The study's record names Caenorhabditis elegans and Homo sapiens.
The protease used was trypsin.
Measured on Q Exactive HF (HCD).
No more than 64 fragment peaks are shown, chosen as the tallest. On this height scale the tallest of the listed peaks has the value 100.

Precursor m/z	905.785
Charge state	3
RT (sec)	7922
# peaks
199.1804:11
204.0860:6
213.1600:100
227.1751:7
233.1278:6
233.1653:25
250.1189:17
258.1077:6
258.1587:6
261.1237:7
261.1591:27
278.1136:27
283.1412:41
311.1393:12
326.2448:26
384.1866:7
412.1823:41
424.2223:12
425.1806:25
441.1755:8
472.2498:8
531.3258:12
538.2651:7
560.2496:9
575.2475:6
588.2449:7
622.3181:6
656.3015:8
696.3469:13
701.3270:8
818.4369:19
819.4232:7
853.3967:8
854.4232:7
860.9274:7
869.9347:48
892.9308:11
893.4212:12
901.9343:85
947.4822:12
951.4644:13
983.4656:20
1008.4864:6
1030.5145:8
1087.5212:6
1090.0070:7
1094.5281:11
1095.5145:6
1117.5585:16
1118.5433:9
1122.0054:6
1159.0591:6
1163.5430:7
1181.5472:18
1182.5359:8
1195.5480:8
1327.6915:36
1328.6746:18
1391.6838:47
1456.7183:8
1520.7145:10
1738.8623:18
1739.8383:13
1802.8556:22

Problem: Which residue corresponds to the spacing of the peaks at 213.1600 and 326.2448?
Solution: The observed gap, 113.0848, agrees with the residue mass of leucine or isoleucine (L/I), 113.0841.

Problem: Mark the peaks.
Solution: 531.3258: y4, 818.4369: y7, 947.4822: y8, 1094.5281: y9, 1181.5472: y10, 1391.6838: y12, 696.3469: y12^2, 1520.7145: y13, 853.3967: y15^2, 1802.8556: y16, 901.9343: y16^2, 983.4656: y17^2, 1122.0054: y19^2, 1195.5480: y20^2, 213.1600: b2, 326.2448: b3, 1030.5145: y9-CH4SO, 1163.5430: y10-H2O, 1327.6915: y12-CH4SO, 1738.8623: y16-CH4SO, 869.9347: y16-CH4SO^2, 892.9308: y16-H2O^2, 893.4212: y16-NH3^2, 951.4644: y17-CH4SO^2, 233.1278: internal YP-CO, 233.1653: internal IF-CO, 250.1189: internal YN-CO, 258.1077: internal QE, 261.1237: internal YP, 261.1591: internal IF, 278.1136: internal YN, 283.1412: internal PGQ, 311.1393: internal FY, 412.1823: internal PGQE, 424.2223: internal IFY, 425.1806: internal FYN, 441.1755: internal YNY, 538.2651: internal IFYN, 588.2449: internal FYNY, 622.3181: internal PGQEPI

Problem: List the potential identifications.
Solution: LVIFYNYPGQEPISM[Oxidation]EGTELRDK
Match confidence: secure

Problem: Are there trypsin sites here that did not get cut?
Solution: 1, C-terminal to R21.

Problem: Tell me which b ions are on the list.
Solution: b2 and b3.

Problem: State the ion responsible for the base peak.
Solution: m/z: 213.1600 | Ion: b2 | Description: the first 2 residues (LV), charge 1+